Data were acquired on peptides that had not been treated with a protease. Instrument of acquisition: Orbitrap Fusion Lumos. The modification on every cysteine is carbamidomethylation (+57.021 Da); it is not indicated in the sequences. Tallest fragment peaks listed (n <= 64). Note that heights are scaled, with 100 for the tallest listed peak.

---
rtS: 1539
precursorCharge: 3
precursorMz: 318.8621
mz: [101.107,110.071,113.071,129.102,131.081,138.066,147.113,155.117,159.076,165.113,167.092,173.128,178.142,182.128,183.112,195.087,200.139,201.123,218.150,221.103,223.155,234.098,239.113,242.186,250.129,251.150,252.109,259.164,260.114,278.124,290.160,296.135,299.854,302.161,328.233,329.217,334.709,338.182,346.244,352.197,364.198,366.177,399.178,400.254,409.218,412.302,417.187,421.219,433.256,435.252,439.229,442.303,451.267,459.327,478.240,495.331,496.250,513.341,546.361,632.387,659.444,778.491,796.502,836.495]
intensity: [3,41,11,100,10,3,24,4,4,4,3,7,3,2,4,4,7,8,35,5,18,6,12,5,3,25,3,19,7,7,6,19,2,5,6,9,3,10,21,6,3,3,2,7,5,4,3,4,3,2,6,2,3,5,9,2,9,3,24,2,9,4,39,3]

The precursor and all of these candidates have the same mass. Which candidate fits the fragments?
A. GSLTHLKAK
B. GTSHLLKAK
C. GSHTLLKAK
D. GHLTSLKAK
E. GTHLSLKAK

Pick E, GTHLSLKAK.

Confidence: near certain, 99%
Peak annotations: 101.107: imm(K), 110.071: imm(H), 129.102: y1-H2O, 131.081: a2, 147.113: y1, 159.076: b2, 165.113: y3-NH3^2, 200.139: y2-H2O, 201.123: y2-NH3, 218.150: y2, 221.103: internal TH-H2O, 223.155: internal HL-CO, 239.113: internal TH, 242.186: internal LK, 251.150: internal HL, 278.124: b3-H2O, 296.135: b3, 299.854: y8^3, 328.233: y3-H2O, 329.217: y3-NH3, 338.182: internal HLS, 346.244: y3, 352.197: internal THL, 400.254: internal SLKA, 409.218: b4, 439.229: internal THLS, 442.303: y4-NH3, 451.267: internal HLSL, 459.327: y4, 478.240: b5-H2O, 496.250: b5, 546.361: y5, 659.444: y6, 778.491: y7-H2O, 796.502: y7